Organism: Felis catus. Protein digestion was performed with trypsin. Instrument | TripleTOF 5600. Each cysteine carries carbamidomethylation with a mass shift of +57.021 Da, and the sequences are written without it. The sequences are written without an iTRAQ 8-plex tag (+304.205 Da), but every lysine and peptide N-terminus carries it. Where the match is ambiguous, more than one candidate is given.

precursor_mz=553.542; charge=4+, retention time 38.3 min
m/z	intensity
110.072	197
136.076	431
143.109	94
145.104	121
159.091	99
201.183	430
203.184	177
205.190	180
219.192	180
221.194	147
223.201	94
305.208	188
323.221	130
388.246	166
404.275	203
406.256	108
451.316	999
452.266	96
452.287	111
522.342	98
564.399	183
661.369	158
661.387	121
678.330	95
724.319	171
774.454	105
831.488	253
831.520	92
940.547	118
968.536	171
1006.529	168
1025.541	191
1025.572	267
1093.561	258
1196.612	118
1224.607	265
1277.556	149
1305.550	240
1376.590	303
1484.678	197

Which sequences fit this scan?
- GMLREDSMMEYLK, 0.90

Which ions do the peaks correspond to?
- Y immonium, 136.076
- y1, 451.316
- y2, 564.399
- b9++, 678.330
- b6, 1006.529
- b7, 1093.561
- a8, 1196.612
- b8, 1224.607
- b10, 1484.678

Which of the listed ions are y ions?
y1 and y2.

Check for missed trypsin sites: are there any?
Missed sites: 1, after R4.

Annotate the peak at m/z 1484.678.
m/z: 1484.678 | Ion: b10 | Description: the first 10 residues (GMLREDSMME), charge 1+

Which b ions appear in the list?
b6, b7, b8, b9 and b10.